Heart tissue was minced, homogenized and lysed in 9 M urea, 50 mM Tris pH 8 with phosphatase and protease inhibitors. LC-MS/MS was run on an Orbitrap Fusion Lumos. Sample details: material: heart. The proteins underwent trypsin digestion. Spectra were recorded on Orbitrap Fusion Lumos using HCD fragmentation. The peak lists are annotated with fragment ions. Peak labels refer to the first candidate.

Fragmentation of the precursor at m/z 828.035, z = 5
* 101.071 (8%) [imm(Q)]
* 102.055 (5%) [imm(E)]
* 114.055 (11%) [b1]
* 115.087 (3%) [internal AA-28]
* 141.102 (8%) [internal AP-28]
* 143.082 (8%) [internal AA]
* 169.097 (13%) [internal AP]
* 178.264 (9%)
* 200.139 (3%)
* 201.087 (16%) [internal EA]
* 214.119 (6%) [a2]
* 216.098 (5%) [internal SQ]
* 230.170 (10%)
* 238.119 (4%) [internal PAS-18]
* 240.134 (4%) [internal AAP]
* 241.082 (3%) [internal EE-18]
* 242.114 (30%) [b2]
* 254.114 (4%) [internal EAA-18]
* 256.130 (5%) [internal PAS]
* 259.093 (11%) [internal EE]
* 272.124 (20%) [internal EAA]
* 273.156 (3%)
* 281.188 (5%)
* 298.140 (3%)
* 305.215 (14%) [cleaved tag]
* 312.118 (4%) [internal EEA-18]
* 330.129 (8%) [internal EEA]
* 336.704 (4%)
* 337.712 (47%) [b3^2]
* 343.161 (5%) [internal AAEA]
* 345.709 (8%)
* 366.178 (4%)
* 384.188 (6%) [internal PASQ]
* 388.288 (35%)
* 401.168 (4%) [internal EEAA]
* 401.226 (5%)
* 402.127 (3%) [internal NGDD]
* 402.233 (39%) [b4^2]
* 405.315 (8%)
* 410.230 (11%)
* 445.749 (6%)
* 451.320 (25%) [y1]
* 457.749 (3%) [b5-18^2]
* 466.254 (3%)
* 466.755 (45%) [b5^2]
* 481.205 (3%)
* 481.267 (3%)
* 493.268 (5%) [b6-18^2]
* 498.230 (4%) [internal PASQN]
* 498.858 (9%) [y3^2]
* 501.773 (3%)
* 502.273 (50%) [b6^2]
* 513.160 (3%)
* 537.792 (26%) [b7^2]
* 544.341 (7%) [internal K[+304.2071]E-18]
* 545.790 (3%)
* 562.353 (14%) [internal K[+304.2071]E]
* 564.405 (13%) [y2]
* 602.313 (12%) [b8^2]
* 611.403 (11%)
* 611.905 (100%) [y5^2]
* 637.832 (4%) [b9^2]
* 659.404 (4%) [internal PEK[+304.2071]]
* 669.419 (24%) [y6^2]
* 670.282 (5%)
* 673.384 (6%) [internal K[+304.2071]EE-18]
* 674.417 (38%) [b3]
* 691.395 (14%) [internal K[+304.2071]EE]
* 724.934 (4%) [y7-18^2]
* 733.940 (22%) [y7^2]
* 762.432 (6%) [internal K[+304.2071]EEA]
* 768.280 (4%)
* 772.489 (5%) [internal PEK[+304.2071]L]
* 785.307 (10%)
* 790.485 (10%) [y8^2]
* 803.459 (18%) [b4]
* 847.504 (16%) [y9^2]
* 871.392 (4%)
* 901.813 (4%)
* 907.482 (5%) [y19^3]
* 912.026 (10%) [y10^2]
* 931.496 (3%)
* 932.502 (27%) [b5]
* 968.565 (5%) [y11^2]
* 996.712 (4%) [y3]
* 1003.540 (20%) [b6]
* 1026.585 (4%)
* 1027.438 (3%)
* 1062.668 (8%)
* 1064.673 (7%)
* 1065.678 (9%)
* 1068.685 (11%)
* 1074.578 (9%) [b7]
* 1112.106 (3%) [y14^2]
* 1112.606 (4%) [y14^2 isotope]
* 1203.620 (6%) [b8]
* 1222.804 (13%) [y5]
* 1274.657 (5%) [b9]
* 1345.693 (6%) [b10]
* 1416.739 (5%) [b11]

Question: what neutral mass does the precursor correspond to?
By the relation M = (m/z − 1.00728) × 5, M is 4135.139 Da.

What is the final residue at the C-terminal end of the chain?
Lysine, symbol K.

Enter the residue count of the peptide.
The peptide is 30 residues long.

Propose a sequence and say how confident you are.
* [+42.0106]-AQK[+304.2071]EEAAEAAAPASQNGDDLENLEDPEK[+304.2071]LK[+304.2071] (99%)

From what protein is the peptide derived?
C->U-editing enzyme APOBEC-2 (Apobec2, Q9WV35), residues 2 to 31.

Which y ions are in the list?
y1, y2, y3, y5, y6, y7, y8, y9, y10, y11, y14 and y19.

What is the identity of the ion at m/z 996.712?
The ion observed at m/z 996.712 is y3. It represents the last 3 residues (KLK), charge 1+.